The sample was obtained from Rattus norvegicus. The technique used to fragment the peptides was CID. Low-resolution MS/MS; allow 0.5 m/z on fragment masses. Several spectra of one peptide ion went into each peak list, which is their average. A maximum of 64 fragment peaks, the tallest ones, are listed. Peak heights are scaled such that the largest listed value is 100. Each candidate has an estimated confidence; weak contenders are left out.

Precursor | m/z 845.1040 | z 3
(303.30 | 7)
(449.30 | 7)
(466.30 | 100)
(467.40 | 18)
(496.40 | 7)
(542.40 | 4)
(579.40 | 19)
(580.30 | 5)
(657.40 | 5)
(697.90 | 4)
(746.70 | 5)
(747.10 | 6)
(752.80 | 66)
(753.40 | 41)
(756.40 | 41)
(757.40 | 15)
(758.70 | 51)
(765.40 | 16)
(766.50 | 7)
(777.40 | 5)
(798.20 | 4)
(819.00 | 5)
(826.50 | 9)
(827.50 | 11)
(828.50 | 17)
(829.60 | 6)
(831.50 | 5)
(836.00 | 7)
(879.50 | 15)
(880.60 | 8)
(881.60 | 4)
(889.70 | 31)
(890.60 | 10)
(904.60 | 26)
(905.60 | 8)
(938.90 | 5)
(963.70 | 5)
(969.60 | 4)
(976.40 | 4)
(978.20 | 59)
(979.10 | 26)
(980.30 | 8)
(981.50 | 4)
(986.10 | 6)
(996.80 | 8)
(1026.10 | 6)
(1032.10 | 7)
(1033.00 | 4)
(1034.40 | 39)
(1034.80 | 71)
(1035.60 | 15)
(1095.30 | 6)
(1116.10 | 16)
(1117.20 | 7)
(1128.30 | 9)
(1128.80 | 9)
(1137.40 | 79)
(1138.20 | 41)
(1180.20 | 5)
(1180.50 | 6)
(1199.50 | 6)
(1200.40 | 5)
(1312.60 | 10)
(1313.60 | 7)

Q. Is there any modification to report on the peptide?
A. Modifications to report: none.

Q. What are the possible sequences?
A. IFPIADVPLETEDLTNWLYQR (confidence 0.99)

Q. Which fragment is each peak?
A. y_3 466.30 | y_19^2 1137.40 | b_18^2 1034.80 | b_17^2 978.20 | b_7 756.40 | y_14^2 889.70 | y_4 579.40 | y_3 isotope 467.40 | b_19^2 1116.10 | y_5 765.40 | y_6 879.50 | b_7 isotope 757.40 | y_19-18^2 1128.30 | y_6 isotope 880.60 | y_17^2 1032.10 | y_2 303.30 | y_3-17 449.30 | y_5 isotope 766.50 | y_4 isotope 580.30 | b_6 657.40 | b_14^2 777.40 | b_15-18^2 819.00 | b_20^2 1180.20 | b_5 542.40

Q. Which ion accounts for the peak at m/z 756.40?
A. m/z 756.40 is labelled b_7, which refers to the first 7 residues (IFPIADV), charge 1+.

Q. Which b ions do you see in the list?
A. b5, b6, b7, b14, b17, b18, b19 and b20.

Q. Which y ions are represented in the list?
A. y2, y3, y4, y5, y6, y14, y17 and y19.